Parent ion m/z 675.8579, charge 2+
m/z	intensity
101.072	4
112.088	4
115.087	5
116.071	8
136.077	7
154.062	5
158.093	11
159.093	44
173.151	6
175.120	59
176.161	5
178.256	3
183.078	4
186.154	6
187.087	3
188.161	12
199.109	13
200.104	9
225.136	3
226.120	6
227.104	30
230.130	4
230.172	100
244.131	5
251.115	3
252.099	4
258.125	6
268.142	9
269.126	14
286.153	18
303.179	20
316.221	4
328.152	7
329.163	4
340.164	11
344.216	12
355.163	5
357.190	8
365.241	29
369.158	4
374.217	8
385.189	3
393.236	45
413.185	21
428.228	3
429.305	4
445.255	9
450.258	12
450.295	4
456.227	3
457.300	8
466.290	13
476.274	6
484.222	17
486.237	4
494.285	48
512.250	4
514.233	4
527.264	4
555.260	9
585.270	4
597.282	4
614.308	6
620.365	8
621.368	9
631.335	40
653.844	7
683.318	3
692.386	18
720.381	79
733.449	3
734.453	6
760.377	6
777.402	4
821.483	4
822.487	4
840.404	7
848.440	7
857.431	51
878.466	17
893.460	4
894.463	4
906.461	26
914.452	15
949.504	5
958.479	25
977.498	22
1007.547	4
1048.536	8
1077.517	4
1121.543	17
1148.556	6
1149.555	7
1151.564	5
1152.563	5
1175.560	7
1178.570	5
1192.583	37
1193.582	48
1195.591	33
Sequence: [+229.1629]-YTPEWAAQR (confidence 0.99)
Modifications: a TMT 6/10/11-plex tag on the N-terminus
Matched intensity: 66%
Backbone bonds with an ion: 8 of 8
Protein: 2-alkenal reductase (Dhaf_4915, B8G0H3)
Taxon: Desulfitobacterium hafniense
Measured neutral mass: 1349.701 Da
Residues whose order the peaks leave open: none
Ions assigned: y(1) (175.12), y(2) (303.18), y(3) (374.22), y(4) (445.26), y(5) (631.34), y(6) (760.38), y(7) (857.43), y(8) (958.48), b(1) (393.24), b(2) (494.29), b(4) (720.38), b(5) (906.46), b(6) (977.50), b(7) (1048.54), y(1)-NH3 (158.09), y(2)-NH3 (286.15), y(3)-NH3 (357.19), y(4)-NH3 (428.23), y(5)-NH3 (614.31), y(7)-NH3 (840.40), b(2)-H2O (476.27), a(1) (365.24), a(2) (466.29), a(4) (692.39), a(5) (878.47), a(6) (949.50), int. TP (199.11), int. AQ (200.10), int. PE (227.10), int. WA-CO (230.13), int. WA (258.13), int. TPE (328.15), int. WAA (329.16), int. PEW (413.19), int. PEWA (484.22), int. TPEW (514.23), int. PEWAA (555.26), int. PEWAAQ (683.32), Imm-Q (101.07), Imm-R-NH3 (112.09), Imm-Y (136.08), Imm-W (159.09), intact tag (230.17)

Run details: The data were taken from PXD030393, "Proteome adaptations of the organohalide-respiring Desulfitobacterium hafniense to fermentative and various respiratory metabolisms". Sample origin: Desulfitobacterium hafniense DCB-2. Recorded for this sample: strain: DCB-2; material: cells; extract: OFF-Gel peptide fraction; fraction: 07. The protease used was trypsin. Run on Orbitrap Fusion Lumos, fragmented with HCD.